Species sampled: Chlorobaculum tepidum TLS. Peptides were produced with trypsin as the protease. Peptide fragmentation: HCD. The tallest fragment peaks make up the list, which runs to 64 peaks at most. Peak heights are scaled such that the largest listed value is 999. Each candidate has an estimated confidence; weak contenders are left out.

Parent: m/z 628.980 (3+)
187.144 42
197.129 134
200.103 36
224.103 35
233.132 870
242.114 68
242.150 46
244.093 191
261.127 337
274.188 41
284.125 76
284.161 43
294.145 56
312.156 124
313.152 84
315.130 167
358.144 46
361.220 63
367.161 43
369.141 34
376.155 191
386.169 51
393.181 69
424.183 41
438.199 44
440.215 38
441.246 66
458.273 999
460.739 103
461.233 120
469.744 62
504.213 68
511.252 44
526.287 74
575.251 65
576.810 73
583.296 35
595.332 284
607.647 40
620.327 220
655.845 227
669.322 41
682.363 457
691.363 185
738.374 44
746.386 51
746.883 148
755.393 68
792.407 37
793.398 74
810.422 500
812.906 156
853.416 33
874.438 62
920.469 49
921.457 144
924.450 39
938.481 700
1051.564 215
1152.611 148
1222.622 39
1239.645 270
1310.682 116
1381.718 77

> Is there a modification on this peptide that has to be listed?
Yes, as follows: oxidation on M1.

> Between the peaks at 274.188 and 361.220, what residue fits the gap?
Subtraction gives 87.032, which matches the residue mass of serine (S) (87.032).

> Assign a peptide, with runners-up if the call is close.
M(ox)LDQAASTIQQSHPSVR, 0.99

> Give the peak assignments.
y(2): 274.188
y(3): 361.220
y(4): 458.273
y(5): 595.332
y(6): 682.363
y(7): 810.422
y(8): 938.481
y(8)^2: 469.744
y(9): 1051.564
y(9)^2: 526.287
y(10): 1152.611
y(10)^2: 576.810
y(11): 1239.645
y(11)^2: 620.327
y(12): 1310.682
y(12)^2: 655.845
y(13): 1381.718
y(13)^2: 691.363
y(14)^2: 755.393
y(15)^2: 812.906
b(2): 261.127
b(3): 376.155
b(4): 504.213
b(5): 575.251
y(4)-NH3: 441.246
y(7)-H2O: 792.407
y(7)-NH3: 793.398
y(8)-H2O: 920.469
y(8)-NH3: 921.457
y(8)-H2O^2: 460.739
y(8)-NH3^2: 461.233
y(11)-NH3: 1222.622
y(14)-H2O^2: 746.386
y(14)-NH3^2: 746.883
b(2)-CH4SO: 197.129
b(3)-CH4SO: 312.156
b(3)-H2O: 358.144
b(4)-CH4SO: 440.215
b(5)-CH4SO: 511.252
b(7)-CH4SO: 669.322
a(2): 233.132
precursor-CH4SO^3: 607.647
int(QA): 200.103
int(IQ): 242.150
int(DQ): 244.093
int(PSV): 284.161
int(DQA): 315.130
int(DQAA): 386.169

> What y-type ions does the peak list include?
y2, y3, y4, y5, y6, y7, y8, y9, y10, y11, y12, y13, y14 and y15.

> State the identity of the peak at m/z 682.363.
m/z 682.363 represents y(6), namely the last 6 residues (SHPSVR), charge 1+.

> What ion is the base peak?
Ion y(4) is the peak at m/z 458.273: the last 4 residues (PSVR), charge 1+.